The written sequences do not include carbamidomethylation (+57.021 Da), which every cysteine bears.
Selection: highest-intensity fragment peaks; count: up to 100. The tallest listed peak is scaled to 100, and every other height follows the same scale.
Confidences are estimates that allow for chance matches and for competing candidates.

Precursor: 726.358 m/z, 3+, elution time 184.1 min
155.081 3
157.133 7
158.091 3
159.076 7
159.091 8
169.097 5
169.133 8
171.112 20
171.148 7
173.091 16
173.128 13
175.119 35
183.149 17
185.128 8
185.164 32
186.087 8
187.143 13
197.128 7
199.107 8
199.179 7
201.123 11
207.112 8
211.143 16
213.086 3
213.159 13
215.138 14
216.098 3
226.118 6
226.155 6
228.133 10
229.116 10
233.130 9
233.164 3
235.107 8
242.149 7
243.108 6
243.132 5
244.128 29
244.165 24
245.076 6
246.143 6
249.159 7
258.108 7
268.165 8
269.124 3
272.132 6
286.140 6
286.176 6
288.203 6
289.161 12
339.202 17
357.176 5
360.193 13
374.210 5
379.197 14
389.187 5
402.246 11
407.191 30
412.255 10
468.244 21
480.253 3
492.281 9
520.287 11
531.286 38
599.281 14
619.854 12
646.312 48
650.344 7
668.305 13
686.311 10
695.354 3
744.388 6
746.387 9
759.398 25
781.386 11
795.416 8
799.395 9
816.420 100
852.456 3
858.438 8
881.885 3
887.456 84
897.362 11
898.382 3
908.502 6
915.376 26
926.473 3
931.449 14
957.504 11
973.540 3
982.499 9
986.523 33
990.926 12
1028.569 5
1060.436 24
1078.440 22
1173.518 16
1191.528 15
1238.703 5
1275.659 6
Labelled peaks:
| m/z | ion |
|---|---|
| 175.119 | y1 +R |
| 289.161 | y2 +N |
| 402.246 | y3 +I |
| 531.286 | y4 +E |
| 646.312 | y5 +D |
| 759.398 | y6 +I |
| 816.420 | y7 +G |
| 887.456 | y8 +A |
| 986.523 | y9 +V |
| 171.112 | b2 +VA |
| 228.133 | b3 +G |
| 915.376 | b10 |
| 1078.440 | b11 +Y |
| 1191.528 | b12 +L |
| 158.091 | y1-17 |
| 272.132 | y2-17 |
| 799.395 | y7-17 |
| 1060.436 | b11-18 |
| 1173.518 | b12-18 |
| 155.081 | int. GP |
| 159.076 | int. GT |
| 185.164 | int. LV-28 |
| 186.087 | int. AGG |
| 201.123 | int. ID-28 |
| 213.159 | int. LV |
| 215.138 | int. EI-28 |
| 216.098 | int. GGT |
| 229.116 | int. ID |
| 242.149 | int. AGI |
| 243.132 | int. EI |
| 245.076 | int. DE |
| 286.140 | int. GID |
| 357.176 | int. EIN |
Possible sequences:
* VAGGTGPMDEYLVAGIDEINR (prob. 99%)
PTMs: none
Elemental formula: C93H149N25O33S
Explained intensity: 52%
Bonds covered: 13 of 20
Measured neutral mass: 2176.052 Da
Termini: one end was not made by the enzyme
Stretches of unproven order: V1-A2, G4-E10

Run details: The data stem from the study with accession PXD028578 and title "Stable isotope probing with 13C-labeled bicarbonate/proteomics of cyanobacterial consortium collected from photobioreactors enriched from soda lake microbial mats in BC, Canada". Cell pellets lysed in SDT buffer with bead beating and heating; FASP tryptic digestion; nanoLC on 50 cm PepMap C18 column, 260 min gradient, Q Exactive Plus Orbitrap; 13C/12C of peptides by Calis-p. Experimental condition: organism: cyanobacterial consortium (Candidatus Phormidium alkaliphilum with heterotrophic bacteria); material: cell pellet; treatment: 13C-bicarbonate (2% 13C); setting: stirred photobioreactor, 16:8 h light:dark. Proteolytic enzyme: trypsin. The method of fragmentation was HCD.